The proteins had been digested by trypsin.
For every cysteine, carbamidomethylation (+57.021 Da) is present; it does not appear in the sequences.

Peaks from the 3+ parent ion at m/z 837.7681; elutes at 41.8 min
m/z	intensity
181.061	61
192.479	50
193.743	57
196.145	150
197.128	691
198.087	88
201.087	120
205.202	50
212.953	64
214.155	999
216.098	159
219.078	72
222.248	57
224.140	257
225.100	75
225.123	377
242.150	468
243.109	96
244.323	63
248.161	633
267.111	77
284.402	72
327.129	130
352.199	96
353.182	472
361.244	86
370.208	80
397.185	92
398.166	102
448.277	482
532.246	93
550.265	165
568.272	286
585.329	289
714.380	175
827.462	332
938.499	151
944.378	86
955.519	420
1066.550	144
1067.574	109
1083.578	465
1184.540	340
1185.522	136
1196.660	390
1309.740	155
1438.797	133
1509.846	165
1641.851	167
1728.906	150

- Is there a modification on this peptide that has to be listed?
  No, none.

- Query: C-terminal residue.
  Residue: lysine (K).

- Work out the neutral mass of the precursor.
  That works out to 2510.282 Da: (m/z − 1.00728) × 3.

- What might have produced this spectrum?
  1) QLQNTAQSMAELLQQIEHSITK (prob. 99%)

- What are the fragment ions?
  [(214.155, "a2"), (248.161, "y2"), (448.277, "y4"), (353.182, "b3-NH3"), (242.150, "b2"), (1083.578, "y9"), (955.519, "y8"), (1196.660, "y10"), (225.123, "b2-NH3"), (1184.540, "b11-H2O"), (827.462, "y7"), (585.329, "y5"), (568.272, "b5-NH3"), (224.140, "b2-H2O"), (714.380, "y6"), (216.098, "internal NT"), (1309.740, "y11"), (938.499, "y8-NH3"), (1066.550, "y9-NH3"), (1185.522, "b11-NH3"), (1438.797, "y12"), (201.087, "internal AE"), (352.199, "b3-H2O"), (243.109, "internal QN"), (198.087, "internal NT-H2O"), (361.244, "y3"), (370.208, "b3"), (225.100, "internal HS"), (219.078, "internal SM")]

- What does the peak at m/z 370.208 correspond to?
  m/z: 370.208 | Ion: b3 | Description: the first 3 residues (QLQ), charge 1+

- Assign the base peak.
  The peak at m/z 214.155 comes from a2, that is, the first 2 residues (QL), charge 1+, minus CO.